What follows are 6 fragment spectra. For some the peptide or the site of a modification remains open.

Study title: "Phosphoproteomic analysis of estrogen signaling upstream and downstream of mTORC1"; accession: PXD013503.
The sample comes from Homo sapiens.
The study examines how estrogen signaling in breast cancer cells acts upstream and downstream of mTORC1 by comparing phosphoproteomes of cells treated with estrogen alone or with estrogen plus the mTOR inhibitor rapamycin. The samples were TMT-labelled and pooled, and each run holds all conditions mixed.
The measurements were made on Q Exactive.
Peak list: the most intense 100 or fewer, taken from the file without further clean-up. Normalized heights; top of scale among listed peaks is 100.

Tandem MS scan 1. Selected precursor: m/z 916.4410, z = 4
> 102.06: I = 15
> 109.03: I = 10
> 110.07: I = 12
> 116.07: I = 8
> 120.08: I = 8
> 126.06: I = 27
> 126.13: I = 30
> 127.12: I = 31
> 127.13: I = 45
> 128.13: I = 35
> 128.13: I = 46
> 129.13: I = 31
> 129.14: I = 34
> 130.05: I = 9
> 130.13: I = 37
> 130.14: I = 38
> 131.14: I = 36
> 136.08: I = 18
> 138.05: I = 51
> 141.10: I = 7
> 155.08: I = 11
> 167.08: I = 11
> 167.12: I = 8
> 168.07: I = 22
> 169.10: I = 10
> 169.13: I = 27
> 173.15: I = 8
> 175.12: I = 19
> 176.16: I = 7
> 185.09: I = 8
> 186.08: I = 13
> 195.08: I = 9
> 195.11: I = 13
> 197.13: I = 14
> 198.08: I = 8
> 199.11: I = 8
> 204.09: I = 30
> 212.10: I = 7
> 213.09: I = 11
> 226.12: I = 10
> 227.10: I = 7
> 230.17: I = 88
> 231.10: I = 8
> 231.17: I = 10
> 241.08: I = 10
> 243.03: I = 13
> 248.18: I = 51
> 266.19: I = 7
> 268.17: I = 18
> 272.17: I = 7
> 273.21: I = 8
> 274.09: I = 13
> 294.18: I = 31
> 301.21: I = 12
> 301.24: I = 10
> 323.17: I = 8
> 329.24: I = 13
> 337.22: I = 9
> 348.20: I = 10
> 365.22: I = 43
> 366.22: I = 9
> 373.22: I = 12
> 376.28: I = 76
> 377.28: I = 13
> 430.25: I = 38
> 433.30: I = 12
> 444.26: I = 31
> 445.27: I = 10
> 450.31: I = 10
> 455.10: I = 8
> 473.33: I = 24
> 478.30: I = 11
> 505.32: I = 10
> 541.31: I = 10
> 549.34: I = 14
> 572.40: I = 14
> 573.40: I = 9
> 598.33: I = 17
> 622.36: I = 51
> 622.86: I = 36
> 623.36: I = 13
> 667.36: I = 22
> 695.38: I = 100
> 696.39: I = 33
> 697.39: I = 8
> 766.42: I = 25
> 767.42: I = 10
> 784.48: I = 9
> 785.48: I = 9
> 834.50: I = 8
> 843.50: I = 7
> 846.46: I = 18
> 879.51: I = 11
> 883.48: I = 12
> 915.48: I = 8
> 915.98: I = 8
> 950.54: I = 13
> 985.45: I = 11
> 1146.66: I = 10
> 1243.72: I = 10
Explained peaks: no ion series assigned
Top candidate: none found

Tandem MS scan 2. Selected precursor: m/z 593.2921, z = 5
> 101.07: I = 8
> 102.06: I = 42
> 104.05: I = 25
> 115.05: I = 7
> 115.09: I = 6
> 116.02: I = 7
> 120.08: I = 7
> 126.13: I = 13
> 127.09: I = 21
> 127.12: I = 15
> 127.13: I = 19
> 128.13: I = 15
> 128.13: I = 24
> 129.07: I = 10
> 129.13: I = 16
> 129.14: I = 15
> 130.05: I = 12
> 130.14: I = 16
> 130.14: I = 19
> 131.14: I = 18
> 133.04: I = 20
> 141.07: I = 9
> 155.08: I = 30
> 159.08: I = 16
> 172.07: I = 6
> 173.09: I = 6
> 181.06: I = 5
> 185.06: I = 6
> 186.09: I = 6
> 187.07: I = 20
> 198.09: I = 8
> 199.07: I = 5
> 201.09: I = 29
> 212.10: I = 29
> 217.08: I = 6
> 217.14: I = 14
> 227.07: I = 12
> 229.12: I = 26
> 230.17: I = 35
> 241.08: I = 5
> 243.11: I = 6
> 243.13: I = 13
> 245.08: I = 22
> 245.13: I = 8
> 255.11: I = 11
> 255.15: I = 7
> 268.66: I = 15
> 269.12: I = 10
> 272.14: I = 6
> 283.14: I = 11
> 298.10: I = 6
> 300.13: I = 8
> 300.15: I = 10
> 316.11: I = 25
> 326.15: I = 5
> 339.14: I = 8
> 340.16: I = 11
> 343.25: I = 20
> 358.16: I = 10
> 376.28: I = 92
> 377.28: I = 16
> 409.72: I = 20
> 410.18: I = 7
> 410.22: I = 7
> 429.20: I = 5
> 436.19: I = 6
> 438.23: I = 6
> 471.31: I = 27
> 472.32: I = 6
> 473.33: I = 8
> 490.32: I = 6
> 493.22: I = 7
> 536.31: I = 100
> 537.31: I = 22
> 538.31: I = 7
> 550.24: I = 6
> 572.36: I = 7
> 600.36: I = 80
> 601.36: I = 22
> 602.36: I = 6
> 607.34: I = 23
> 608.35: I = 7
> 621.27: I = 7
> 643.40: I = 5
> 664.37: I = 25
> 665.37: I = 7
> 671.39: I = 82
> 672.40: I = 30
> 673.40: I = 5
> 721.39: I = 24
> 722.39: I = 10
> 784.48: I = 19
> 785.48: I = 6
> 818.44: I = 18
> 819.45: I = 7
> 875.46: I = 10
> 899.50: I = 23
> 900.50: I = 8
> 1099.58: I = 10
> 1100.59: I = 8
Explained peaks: 376.28 is y1 +K(+229.16) | 536.31 is y2 +C(+57.02) | 268.66 is y2++ | 607.34 is y3 +A | 664.37 is y4 +G | 721.39 is y5 +G | 818.44 is y6 +P | 409.72 is y6++ | 875.46 is y7 +G | 438.23 is y7++ | 343.25 is b1 +(+229.16)-L | 471.31 is b2 +Q | 600.36 is b3 +E | 671.39 is b4 +A | 784.48 is b5 +L | 899.50 is b6 +D | 1099.58 is b8 +AE | 572.36 is a3 | 643.40 is a4 | 115.05 is internal GG | 127.09 is internal GP-CO | 129.07 is internal AG | 155.08 is internal GP | 159.08 is internal DA-CO | 172.07 is internal GGG | 173.09 is internal EA-CO | 186.09 is internal AGG | 187.07 is internal DA | 201.09 is internal EA | 212.10 is internal GPG | 217.08 is internal ED-CO | 217.14 is internal ML-CO | 227.07 is internal ED-H2O | 229.12 is internal LD | 243.11 is internal AGGG | 243.13 is internal LE | 245.08 is internal ED | 245.13 is internal ML | 269.12 is internal GPGG | 283.14 is internal GAGP | 298.10 is internal DAE-H2O | 300.15 is internal ALD | 316.11 is internal DAE | 358.16 is internal LED | 429.20 is internal EALD | 101.07 is imm(Q) | 102.06 is imm(E) | 104.05 is imm(M) | 133.04 is imm(C(cam)) | 230.17 is cleaved tag | 126.13 is tag reporter | 127.12 is tag reporter | 127.13 is tag reporter | 128.13 is tag reporter | 128.13 is tag reporter | 129.13 is tag reporter | 129.14 is tag reporter | 130.14 is tag reporter | 130.14 is tag reporter | 131.14 is tag reporter | 377.28 is y1 isotope | 410.22 is y6++ isotope | 472.32 is b2 isotope | 537.31 is y2 isotope | 538.31 is y2 2nd isotope | 601.36 is b3 isotope | 602.36 is b3 2nd isotope | 608.35 is y3 isotope | 665.37 is y4 isotope | 672.40 is b4 isotope | 673.40 is b4 2nd isotope | 722.39 is y5 isotope | 785.48 is b5 isotope | 819.45 is y6 isotope | 900.50 is b6 isotope | 1100.59 is b8 isotope
Top candidate: (+229.16)-LQEALDAEMLEDEAGGGGAGPGGAC(+57.02)K(+229.16) selected as M+1 (99%)

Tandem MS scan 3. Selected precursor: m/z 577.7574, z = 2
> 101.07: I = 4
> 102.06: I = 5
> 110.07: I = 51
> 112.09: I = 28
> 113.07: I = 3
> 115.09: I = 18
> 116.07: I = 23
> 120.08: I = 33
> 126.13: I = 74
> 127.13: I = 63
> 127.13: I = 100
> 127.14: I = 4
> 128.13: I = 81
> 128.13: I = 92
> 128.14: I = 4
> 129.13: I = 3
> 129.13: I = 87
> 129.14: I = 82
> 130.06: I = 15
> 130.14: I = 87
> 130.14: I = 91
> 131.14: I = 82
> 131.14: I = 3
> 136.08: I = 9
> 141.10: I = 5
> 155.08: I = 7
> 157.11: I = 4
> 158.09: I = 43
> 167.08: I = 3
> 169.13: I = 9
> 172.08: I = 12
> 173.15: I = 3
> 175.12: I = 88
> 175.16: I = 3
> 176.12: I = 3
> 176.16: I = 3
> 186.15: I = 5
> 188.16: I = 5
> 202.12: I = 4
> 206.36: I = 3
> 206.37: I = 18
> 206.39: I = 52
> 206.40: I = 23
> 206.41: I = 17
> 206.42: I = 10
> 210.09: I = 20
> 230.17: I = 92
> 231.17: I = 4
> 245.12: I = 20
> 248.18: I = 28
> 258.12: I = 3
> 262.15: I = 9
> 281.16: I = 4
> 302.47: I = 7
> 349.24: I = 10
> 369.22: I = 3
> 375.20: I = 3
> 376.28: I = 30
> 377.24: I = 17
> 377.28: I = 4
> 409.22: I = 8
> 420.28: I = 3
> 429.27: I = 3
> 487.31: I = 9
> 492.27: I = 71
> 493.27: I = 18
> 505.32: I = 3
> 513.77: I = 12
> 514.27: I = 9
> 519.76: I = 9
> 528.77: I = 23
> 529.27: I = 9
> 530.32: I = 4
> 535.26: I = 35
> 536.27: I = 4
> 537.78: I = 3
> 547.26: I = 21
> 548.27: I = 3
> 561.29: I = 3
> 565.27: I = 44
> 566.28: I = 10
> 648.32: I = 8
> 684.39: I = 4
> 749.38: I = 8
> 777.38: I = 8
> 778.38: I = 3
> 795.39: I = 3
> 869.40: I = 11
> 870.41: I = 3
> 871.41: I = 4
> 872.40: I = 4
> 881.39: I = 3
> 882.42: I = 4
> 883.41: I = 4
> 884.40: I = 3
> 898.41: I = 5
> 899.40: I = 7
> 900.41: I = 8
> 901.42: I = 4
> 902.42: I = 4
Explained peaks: 175.12 is y1 +R | 262.15 is y2 +S | 409.22 is y3 +F | 377.24 is b1 +(+229.16)-F | 492.27 is b2 +D | 157.11 is y1-H2O | 158.09 is y1-NH3 | 245.12 is y2-NH3 | 565.27 is y5-H3PO4 | 561.29 is b3-H2O | 648.32 is b4-H3PO4 | 795.39 is b5-H3PO4 | 882.42 is b6-H3PO4 | 349.24 is a1 | 528.77 is precursor-H3PO4++ | 112.09 is imm(R-NH3) | 120.08 is imm(F) | 230.17 is cleaved tag | 126.13 is tag reporter | 127.13 is tag reporter | 127.13 is tag reporter | 127.14 is tag reporter | 128.13 is tag reporter | 128.13 is tag reporter | 128.14 is tag reporter | 129.13 is tag reporter | 129.13 is tag reporter | 129.14 is tag reporter | 130.14 is tag reporter | 130.14 is tag reporter | 131.14 is tag reporter | 131.14 is tag reporter | 176.12 is y1 isotope | 231.17 is cleaved tag isotope | 493.27 is b2 isotope | 529.27 is precursor-H3PO4++ isotope | 566.28 is y5-H3PO4 isotope | 883.41 is b6-H3PO4 isotope
Top candidate: (+229.16)-FDSS(+79.97)FSR (75%); (+229.16)-FDS(+79.97)SFSR (25%)
The peaks do not settle the modification site.

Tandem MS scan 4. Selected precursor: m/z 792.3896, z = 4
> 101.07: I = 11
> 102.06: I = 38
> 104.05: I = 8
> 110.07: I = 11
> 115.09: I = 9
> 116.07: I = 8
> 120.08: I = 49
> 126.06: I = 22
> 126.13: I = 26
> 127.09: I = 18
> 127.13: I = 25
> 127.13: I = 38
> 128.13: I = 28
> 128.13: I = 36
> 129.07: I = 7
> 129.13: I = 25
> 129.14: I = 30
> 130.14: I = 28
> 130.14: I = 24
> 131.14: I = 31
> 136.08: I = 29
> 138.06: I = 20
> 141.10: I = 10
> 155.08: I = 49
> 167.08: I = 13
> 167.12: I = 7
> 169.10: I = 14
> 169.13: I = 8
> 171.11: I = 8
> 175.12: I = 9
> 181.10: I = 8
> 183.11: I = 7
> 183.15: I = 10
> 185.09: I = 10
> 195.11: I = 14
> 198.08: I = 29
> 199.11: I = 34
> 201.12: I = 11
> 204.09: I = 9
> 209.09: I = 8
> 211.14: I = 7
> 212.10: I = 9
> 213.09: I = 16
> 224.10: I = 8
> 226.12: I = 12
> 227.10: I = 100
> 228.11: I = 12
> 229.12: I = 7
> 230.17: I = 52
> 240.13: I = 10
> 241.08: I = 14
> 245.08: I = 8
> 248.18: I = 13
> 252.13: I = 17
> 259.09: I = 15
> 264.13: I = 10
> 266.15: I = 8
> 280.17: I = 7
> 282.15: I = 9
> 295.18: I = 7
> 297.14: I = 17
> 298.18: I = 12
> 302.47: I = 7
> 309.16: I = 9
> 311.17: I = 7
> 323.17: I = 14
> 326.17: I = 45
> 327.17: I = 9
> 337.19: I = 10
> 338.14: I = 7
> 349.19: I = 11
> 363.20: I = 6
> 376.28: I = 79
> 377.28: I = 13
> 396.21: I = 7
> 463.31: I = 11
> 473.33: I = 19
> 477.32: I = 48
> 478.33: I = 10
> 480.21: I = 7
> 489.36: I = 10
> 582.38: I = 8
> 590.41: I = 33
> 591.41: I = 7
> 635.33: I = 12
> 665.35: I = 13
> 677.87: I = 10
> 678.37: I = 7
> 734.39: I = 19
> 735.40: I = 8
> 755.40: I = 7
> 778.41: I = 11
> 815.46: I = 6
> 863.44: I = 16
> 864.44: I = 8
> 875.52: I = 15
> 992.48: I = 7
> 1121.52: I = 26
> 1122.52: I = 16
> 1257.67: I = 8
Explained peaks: no ion series assigned
Top candidate: unassigned

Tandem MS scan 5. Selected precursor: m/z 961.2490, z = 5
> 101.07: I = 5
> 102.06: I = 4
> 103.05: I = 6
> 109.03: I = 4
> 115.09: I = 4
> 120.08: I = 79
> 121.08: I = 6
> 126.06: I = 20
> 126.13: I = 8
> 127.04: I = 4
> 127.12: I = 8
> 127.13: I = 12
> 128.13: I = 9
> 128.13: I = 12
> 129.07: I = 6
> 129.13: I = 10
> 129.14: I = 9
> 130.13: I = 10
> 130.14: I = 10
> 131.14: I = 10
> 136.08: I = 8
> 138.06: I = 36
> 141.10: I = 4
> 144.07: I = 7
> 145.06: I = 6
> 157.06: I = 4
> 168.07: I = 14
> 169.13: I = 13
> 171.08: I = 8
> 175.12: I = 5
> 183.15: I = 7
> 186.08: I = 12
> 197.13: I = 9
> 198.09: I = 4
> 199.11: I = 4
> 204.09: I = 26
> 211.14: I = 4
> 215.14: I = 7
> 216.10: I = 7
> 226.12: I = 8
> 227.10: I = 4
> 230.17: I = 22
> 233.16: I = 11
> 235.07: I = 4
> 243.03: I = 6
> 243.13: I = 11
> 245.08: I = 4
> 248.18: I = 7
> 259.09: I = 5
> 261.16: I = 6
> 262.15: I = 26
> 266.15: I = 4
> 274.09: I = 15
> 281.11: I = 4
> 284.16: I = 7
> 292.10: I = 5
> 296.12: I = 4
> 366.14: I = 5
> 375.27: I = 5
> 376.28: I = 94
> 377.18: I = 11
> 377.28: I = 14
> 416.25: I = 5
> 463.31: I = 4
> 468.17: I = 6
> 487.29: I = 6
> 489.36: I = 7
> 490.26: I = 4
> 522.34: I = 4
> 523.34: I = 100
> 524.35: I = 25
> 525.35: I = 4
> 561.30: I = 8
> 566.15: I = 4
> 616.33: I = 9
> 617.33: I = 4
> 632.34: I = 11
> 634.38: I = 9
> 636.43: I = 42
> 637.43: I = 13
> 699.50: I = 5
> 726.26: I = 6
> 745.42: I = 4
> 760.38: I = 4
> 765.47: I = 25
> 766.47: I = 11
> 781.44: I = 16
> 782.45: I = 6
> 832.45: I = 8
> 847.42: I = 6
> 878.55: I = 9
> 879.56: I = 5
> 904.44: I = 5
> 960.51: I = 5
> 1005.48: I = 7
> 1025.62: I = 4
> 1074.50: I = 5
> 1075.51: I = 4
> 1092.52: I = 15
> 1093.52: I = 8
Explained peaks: no ion series assigned
Top candidate: unknown

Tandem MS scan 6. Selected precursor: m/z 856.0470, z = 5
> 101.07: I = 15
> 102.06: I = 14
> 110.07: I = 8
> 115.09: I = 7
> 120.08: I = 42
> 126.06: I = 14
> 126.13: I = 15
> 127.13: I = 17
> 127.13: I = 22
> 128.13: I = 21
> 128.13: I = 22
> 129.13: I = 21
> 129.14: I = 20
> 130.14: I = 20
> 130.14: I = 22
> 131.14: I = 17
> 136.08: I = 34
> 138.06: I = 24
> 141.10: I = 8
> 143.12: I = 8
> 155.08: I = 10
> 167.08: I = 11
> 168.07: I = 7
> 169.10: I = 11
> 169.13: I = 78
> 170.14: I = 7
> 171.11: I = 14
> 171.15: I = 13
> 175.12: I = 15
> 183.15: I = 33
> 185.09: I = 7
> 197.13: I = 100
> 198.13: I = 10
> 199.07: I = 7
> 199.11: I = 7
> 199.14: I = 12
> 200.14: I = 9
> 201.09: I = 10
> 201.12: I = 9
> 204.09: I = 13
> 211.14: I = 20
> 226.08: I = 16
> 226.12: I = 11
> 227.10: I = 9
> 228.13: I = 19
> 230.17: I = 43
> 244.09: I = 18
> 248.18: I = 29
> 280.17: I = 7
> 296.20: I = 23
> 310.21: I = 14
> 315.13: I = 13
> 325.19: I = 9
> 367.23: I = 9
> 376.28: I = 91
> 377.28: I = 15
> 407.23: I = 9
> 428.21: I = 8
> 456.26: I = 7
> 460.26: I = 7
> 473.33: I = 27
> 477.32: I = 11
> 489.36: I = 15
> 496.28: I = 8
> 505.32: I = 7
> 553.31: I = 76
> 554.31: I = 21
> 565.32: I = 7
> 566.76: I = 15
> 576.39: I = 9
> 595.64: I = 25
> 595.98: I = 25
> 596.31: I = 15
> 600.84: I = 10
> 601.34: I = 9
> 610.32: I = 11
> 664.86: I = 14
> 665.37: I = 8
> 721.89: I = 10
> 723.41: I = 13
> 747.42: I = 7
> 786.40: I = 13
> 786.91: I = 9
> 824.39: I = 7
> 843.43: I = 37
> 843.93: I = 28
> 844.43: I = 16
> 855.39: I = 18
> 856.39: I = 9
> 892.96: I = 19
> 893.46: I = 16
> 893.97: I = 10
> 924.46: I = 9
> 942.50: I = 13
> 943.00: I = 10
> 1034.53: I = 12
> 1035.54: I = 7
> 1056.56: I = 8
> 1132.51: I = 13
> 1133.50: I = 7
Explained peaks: no ion series assigned
Top candidate: not identified